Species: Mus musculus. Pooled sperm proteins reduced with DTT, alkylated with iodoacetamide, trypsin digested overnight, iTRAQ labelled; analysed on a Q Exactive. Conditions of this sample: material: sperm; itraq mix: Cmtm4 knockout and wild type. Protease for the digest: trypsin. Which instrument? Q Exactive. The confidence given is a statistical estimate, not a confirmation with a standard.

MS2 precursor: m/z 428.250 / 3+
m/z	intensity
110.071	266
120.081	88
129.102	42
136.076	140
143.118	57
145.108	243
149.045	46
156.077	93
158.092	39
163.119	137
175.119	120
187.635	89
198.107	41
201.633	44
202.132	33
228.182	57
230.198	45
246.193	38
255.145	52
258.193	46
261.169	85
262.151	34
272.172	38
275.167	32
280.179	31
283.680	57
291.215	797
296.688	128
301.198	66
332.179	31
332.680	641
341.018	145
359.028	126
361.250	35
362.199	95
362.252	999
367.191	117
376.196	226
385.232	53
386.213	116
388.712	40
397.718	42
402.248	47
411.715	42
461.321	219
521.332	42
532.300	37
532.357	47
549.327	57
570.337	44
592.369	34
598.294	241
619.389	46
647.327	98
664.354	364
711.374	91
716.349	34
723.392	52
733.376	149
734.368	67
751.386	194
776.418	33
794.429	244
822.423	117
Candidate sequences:
1. [iTRAQ4plex]-RTFDSAVAK[iTRAQ4plex] | 0.99
Mods: an iTRAQ 4-plex tag on the N-terminus and an iTRAQ 4-plex tag on K9 | Chemical formula: C51[13C]6H95N15[15N]2O16 | Backbone bonds with an ion: 7 of 8 | Source protein: MICOS complex subunit Mic60 (Immt, Q8CAQ8) | Protein positions: 442-450 | Species: Mus musculus | Residues whose order the peaks leave open: R1-T2
Fragment matches: 120.08 is imm F, 145.11 is tag ion, 201.63 is b2++, 275.17 is b3++, 291.22 is y1, 332.68 is b4++, 362.25 is y2, 367.19 is b5-H2O++, 376.20 is b5++, 385.23 is b2-NH3, 411.72 is b6++, 461.32 is y3, 521.33 is a3, 532.30 is b3-NH3, 532.36 is y4, 549.33 is b3, 619.39 is y5, 647.33 is b4-NH3, 664.35 is b4, 723.39 is a5, 733.38 is b5-H2O, 751.39 is b5, 794.43 is a6, 822.42 is b6